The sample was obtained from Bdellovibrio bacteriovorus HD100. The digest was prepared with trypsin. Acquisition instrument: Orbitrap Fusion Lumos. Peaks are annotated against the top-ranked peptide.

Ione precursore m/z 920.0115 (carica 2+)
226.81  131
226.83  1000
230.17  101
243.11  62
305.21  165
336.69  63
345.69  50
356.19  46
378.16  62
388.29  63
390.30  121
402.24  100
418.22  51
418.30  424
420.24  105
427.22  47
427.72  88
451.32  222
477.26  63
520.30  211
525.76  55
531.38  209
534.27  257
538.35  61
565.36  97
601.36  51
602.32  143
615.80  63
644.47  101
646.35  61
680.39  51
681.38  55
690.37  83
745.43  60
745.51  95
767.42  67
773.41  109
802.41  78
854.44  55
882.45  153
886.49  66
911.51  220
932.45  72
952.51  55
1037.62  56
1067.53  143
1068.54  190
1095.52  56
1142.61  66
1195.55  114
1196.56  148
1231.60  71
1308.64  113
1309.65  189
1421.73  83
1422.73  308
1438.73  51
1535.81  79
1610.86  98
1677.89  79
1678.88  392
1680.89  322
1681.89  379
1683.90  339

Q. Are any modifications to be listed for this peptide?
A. Yes, as follows: a TMTpro tag on the N-terminus.

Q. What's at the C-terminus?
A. The residue is arginine (R).

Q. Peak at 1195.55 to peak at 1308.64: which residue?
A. Between the peaks lies a gap of 113.09, matching leucine or isoleucine (L/I), for which the residue mass is 113.08.

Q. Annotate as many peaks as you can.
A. 418.30 (b1), 911.51 (parent-NH3²⁺), 531.38 (b2), 305.21 (intact tag), 1196.56 (y10 iso1), 602.32 (y5), 390.30 (a1), 1195.55 (y10), 1308.64 (y11), 644.47 (b3), 402.24 (y3), 745.51 (b4), 1421.73 (y12), 802.41 (y7), 1037.62 (b6)

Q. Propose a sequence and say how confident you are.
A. [+304.2071]-LILTYEAEAENIR, probability 0.99

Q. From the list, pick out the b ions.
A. b1, b2, b3, b4 and b6.

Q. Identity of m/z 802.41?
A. m/z 802.41 represents y7, namely the last 7 residues (AEAENIR), charge 1+.

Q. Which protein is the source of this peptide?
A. Putative Mg chelatase (Bd2797, Q6MJI0), residues 323 to 335.